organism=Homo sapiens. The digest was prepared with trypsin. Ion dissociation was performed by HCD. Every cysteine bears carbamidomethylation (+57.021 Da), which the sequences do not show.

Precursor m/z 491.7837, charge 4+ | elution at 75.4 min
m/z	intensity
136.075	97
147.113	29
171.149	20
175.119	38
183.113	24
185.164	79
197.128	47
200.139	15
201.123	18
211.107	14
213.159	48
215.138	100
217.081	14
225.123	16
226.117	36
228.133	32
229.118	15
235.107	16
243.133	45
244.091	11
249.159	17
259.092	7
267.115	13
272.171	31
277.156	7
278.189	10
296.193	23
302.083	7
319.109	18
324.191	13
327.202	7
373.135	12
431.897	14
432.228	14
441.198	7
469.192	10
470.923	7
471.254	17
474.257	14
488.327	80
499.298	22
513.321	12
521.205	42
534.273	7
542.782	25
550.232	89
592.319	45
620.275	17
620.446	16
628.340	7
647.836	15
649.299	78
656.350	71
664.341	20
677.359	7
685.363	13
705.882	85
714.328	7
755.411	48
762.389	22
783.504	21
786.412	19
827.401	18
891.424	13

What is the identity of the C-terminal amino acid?
Arginine, symbol R.

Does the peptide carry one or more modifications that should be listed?
The answer is no.

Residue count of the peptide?
16 amino acid residues.

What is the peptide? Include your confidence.
ELVLVVQVHNRPEYLR
Estimated probability: 99%

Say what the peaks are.
ion	m/z
imm Y	136.075
y1	175.119
a2	215.138
b2-H2O	225.123
b2	243.133
b3-H2O	324.191
internal VVQ	327.202
y11+++	470.923
y7++	474.257
y8-NH3++	534.273
y8++	542.782
y9++	592.319
y10-NH3++	647.836
y10++	656.350
y5	677.359
y11++	705.882
y12++	755.411
Another precursor seems to contribute: ELPQFATGENLPR (3+, m/z 491.26): y2 272.171, y4 499.298, y5 628.340, y6 685.363, y7 786.412